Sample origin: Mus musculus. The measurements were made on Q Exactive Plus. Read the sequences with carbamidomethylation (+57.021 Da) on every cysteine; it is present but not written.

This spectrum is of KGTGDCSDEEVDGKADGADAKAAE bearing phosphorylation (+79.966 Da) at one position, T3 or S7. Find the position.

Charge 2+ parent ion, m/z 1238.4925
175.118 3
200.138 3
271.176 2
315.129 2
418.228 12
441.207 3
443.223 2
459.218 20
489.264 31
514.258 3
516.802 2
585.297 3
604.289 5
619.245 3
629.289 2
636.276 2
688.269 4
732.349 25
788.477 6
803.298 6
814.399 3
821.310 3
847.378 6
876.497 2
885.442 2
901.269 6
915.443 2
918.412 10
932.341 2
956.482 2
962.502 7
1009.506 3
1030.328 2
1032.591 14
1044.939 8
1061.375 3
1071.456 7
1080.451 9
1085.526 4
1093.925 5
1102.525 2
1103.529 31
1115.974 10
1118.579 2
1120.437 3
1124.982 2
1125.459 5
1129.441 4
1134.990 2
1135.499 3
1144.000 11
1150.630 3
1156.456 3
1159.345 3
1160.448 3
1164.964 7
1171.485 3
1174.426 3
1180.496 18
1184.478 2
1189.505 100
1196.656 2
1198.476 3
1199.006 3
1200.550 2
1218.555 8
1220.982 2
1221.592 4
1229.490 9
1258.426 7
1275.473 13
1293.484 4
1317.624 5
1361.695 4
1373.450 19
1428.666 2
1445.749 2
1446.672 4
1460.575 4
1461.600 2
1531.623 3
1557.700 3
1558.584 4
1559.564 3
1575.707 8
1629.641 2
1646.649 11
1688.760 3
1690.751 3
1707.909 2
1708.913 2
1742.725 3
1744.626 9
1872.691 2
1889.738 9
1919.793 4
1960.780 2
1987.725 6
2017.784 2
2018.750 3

Site assignment: S7 (KGTGDCS[Phospho]DEEVDGKADGADAKAAE). Ion evidence (b(5) at 459.218, b(6) at 619.245 and y(19) at 2017.784) fits S7, not T3.

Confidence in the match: firm, 99%
Fragment matches:
| m/z | ion |
|---|---|
| 200.138 | internal KA |
| 271.176 | internal AKA |
| 315.129 | internal ADGA |
| 418.228 | y(4) |
| 441.207 | b(5)-H2O |
| 459.218 | b(5) |
| 489.264 | y(5) |
| 604.289 | y(6) |
| 619.245 | b(6) |
| 688.269 | b(7)-H3PO4 |
| 732.349 | y(8) |
| 803.298 | b(8)-H3PO4 |
| 847.378 | y(9) |
| 901.269 | b(8) |
| 918.412 | y(10) |
| 932.341 | b(9)-H3PO4 |
| 1030.328 | b(9) |
| 1044.939 | b(21)-H3PO4 2+ |
| 1061.375 | b(10)-H3PO4 |
| 1080.451 | b(22)-H3PO4 2+ |
| 1085.526 | y(12)-H2O |
| 1093.925 | b(21) 2+ |
| 1103.529 | y(12) |
| 1115.974 | b(23)-H3PO4 2+ |
| 1120.437 | b(22)-H2O 2+ |
| 1125.459 | y(23)-H3PO4 2+ |
| 1129.441 | b(22) 2+ |
| 1156.456 | b(23)-NH3 2+ |
| 1159.345 | b(10) |
| 1160.448 | b(11)-H3PO4 |
| 1164.964 | b(23) 2+ |
| 1189.505 | precursor-H3PO4 2+ |
| 1200.550 | y(13)-H2O |
| 1218.555 | y(13) |
| 1229.490 | precursor-H2O 2+ |
| 1258.426 | b(11) |
| 1275.473 | b(12)-H3PO4 |
| 1317.624 | y(14) |
| 1373.450 | b(12) |
| 1428.666 | y(15)-H2O |
| 1446.672 | y(15) |
| 1460.575 | b(14)-H3PO4 |
| 1461.600 | b(14)-H3PO4 M+1 |
| 1531.623 | b(15)-H3PO4 |
| 1557.700 | y(16)-H2O |
| 1558.584 | b(14) |
| 1559.564 | b(14) M+1 |
| 1575.707 | y(16) |
| 1646.649 | b(16)-H3PO4 |
| 1690.751 | y(17) |
| 1744.626 | b(16) |
| 1872.691 | b(18) |
| 1889.738 | b(19)-H3PO4 |
| 1919.793 | y(19)-H3PO4 |
| 1960.780 | b(20)-H3PO4 |
| 1987.725 | b(19) |
| 2017.784 | y(19) |